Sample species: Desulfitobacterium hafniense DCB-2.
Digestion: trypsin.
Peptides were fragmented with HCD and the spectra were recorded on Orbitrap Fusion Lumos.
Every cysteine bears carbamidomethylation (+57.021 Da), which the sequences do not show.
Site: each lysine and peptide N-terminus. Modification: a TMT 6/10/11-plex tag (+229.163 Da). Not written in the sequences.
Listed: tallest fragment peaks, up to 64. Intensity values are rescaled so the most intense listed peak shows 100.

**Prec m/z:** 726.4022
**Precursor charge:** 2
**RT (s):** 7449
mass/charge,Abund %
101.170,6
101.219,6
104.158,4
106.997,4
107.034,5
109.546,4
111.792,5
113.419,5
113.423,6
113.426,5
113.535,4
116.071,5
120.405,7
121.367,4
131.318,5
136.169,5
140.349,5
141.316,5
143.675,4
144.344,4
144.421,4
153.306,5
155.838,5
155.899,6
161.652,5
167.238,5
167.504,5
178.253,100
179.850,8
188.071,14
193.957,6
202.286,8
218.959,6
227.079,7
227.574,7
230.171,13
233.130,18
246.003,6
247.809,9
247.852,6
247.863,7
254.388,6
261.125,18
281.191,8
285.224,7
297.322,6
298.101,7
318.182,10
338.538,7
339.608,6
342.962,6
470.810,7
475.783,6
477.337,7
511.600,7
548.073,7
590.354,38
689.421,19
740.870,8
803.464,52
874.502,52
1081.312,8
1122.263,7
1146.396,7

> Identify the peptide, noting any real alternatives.
VFGGVNAPYIW (99%)

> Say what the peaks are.
ion	m/z
intact tag	230.171
y2	318.182
b4	590.354
b5	689.421
b6	803.464
b7	874.502

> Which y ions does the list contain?
y2.

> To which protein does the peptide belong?
LL-diaminopimelate aminotransferase (dapL, Q18T09), residues 340 to 350.